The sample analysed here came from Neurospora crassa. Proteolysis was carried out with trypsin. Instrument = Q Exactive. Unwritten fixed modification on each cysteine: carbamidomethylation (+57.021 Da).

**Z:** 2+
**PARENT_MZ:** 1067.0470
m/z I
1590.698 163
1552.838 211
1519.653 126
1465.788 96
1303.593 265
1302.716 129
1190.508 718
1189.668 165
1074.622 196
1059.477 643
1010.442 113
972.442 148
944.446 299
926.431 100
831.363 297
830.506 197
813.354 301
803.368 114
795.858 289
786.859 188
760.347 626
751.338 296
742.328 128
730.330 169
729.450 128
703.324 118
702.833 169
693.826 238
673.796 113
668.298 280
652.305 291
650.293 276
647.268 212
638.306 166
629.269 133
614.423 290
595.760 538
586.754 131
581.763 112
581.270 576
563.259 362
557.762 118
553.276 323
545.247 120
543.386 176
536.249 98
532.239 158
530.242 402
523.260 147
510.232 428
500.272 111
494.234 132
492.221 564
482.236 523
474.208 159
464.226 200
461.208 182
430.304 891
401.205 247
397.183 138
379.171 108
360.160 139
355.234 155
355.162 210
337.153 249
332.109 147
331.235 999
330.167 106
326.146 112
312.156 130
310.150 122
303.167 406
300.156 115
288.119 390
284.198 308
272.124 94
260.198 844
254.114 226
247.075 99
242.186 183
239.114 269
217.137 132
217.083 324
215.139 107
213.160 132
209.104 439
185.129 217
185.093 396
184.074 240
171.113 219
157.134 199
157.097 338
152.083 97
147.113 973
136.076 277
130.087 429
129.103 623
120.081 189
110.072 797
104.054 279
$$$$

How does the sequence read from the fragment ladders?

The precursor appears at m/z 1067.0470 with charge 2+; its neutral mass is 2132.079 Da.

Reading the y ions from the C-terminus, with water plus a proton (19.018) as the start:
y1 147.113: +128.095 = K
y2 260.198: +113.085 = L/I
y3 331.235: +71.037 = A
y4 430.304: +99.069 = V
y5 543.386: +113.082 = L/I
y6 614.423: +71.037 = A
y7 729.450: +115.027 = D
y8 830.506: +101.056 = T
y10 1074.622: +244.116 = tentatively F + P, or L/I + M, order unknown
y11 1189.668: +115.046 = D
y(n) 1552.838: +363.170 = a stretch of undetermined residues
From the final y ion to the full peptide (MH+): 580.25 = a stretch of undetermined residues

Starting from a proton (1.007), the b series reads from the N-terminus:
b2 185.093: +184.086 = tentatively P + S, order unknown
b3 272.124: +87.031 = S
b5 510.232: +238.108 = tentatively H + T, order unknown
b6 581.270: +71.038 = A
b7 668.298: +87.028 = S
b8 831.363: +163.065 = Y
b9 944.446: +113.083 = L/I
b10 1059.477: +115.031 = D
b11 1190.508: +131.031 = M
b12 1303.593: +113.085 = L/I
b14 1519.653: +216.060 = tentatively D + T, or E + S, order unknown
b15 1590.698: +71.045 = A

From these steps alone: [184.086 Da]S[238.108 Da]ASYLDMLTDALVALK. L = Leu or Ile.

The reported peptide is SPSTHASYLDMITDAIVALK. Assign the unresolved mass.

- SP: calculated 184.085, observed 184.086
- TH: calculated 238.107, observed 238.108
Its calculated mass is 2132.082 Da, and the precursor gives 2132.079.

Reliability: near certain
Annotation: 147.113 -> y1+, 260.198 -> y2+, 331.235 -> y3+, 430.304 -> y4+, 543.386 -> y5+, 614.423 -> y6+, 729.450 -> y7+, 830.506 -> y8+, 1074.622 -> y10+, 1189.668 -> y11+, 1302.716 -> y12+, 1465.788 -> y13+, 1552.838 -> y14+, 185.093 -> b2+, 272.124 -> b3+, 510.232 -> b5+, 581.270 -> b6+, 668.298 -> b7+, 831.363 -> b8+, 944.446 -> b9+, 1059.477 -> b10+, 530.242 -> b10++, 1190.508 -> b11+, 595.760 -> b11++, 1303.593 -> b12+, 652.305 -> b12++, 702.833 -> b13++, 1519.653 -> b14+, 760.347 -> b14++, 1590.698 -> b15+, 795.858 -> b15++, 129.103 -> y1-H2O+, 130.087 -> y1-NH3+, 242.186 -> y2-H2O+, 254.114 -> b3-H2O+, 355.162 -> b4-H2O+, 492.221 -> b5-H2O+, 563.259 -> b6-H2O+, 650.293 -> b7-H2O+, 813.354 -> b8-H2O+, 926.431 -> b9-H2O+, 586.754 -> b11-H2O++, 693.826 -> b13-H2O++, 751.338 -> b14-H2O++, 786.859 -> b15-H2O++, 157.097 -> a2+, 482.236 -> a5+, 553.276 -> a6+, 803.368 -> a8+, 157.134 -> AI-CO internal, 171.113 -> VA internal, 185.129 -> AI internal, 209.104 -> HA internal, 213.160 -> IV internal, 215.139 -> IT internal, 217.083 -> TD internal, 239.114 -> TH internal, 247.075 -> DM internal, 284.198 -> AIV internal, 288.119 -> TDA internal, 300.156 -> DAI internal, 310.150 -> THA internal, 312.156 -> ITD-H2O internal, 326.146 -> STH internal, 330.167 -> ITD internal, 355.234 -> AIVA internal, 360.160 -> LDM internal, 397.183 -> STHA internal, 401.205 -> ITDA internal, 461.208 -> DMIT internal, 494.234 -> PSTHA internal, 104.054 -> M immonium, 110.072 -> H immonium, 136.076 -> Y immonium